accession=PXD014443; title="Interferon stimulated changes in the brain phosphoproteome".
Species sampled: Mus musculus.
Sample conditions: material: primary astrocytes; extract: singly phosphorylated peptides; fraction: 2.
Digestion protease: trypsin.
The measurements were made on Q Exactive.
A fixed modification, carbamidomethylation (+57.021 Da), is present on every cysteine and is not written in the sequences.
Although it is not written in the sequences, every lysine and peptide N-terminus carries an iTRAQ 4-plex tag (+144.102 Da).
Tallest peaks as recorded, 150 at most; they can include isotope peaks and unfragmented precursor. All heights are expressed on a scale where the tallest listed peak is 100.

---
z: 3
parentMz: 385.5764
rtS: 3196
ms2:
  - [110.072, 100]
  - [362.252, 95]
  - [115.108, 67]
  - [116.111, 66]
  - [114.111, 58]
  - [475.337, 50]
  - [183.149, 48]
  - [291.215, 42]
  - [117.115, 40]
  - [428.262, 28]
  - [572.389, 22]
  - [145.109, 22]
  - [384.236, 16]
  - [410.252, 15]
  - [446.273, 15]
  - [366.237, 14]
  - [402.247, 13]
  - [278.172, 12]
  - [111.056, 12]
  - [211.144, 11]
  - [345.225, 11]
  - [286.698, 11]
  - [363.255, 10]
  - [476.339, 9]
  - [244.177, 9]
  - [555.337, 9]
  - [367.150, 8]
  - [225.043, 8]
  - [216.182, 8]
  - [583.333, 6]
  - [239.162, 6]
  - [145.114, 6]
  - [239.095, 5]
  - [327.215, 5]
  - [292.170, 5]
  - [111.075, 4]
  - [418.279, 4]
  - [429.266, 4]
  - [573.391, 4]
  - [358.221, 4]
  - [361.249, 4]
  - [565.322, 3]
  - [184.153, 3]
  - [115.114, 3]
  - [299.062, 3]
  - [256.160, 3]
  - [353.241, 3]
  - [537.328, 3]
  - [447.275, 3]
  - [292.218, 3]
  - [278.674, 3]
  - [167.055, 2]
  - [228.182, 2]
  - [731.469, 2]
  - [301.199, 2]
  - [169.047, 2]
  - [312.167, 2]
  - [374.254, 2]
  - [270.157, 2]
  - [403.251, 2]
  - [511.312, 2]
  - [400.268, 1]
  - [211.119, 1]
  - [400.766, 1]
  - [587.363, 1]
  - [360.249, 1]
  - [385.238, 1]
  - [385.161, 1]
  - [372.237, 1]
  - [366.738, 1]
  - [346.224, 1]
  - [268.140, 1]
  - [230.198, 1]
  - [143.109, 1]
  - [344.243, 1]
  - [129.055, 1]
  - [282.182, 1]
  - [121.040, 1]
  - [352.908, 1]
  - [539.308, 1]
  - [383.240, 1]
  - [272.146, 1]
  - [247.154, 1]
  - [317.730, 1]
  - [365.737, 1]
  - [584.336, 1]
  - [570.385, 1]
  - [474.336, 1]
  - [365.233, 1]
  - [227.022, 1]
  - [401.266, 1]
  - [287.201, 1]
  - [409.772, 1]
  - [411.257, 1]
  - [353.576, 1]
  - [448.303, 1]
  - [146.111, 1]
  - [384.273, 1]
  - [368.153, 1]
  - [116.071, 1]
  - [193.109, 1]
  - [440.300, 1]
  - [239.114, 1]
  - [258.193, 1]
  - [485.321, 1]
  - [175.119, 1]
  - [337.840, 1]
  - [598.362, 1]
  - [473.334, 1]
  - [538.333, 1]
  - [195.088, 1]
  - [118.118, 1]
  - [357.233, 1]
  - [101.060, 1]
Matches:
#1 VTTHPLAK - near certain
Mods: only the fixed ones; Chemical formula: C47[13C]6H91N13[15N]2O13; Monoisotopic mass: 1153.7063 Da; Error: +0.9 ppm; Source protein: Parkinson disease protein 7 homolog (Park7, Q99LX0); Protein positions: 123-130; Species: Mus musculus; Precursor neutral mass: 1153.707 Da
Assigned peaks: 291.215: y(1); 362.252: y(2); 475.337: y(3); 572.389: y(4); 286.698: y(4)²⁺; 244.177: b(1); 345.225: b(2); 446.273: b(3); 583.333: b(4); 292.170: b(4)²⁺; 344.243: y(2)-H2O; 327.215: b(2)-H2O; 428.262: b(3)-H2O; 565.322: b(4)-H2O; 216.182: a(1); 418.279: a(3); 555.337: a(4); 183.149: internal-PL-CO; 211.119: internal-TH-CO; 211.144: internal-PL; 239.114: internal-TH; 282.182: internal-PLA; 110.072: immonium H; 145.109: cleaved tag; 114.111: reporter; 115.108: reporter; 115.114: reporter; 116.111: reporter; 117.115: reporter; 111.075: immonium H isotope; 118.118: reporter isotope; 146.111: cleaved tag isotope; 184.153: internal-PL-CO isotope; 287.201: y(4)²⁺ isotope; 292.218: y(1) isotope; 363.255: y(2) isotope; 429.266: b(3)-H2O isotope; 447.275: b(3) isotope; 476.339: y(3) isotope; 573.391: y(4) isotope; 584.336: b(4) isotope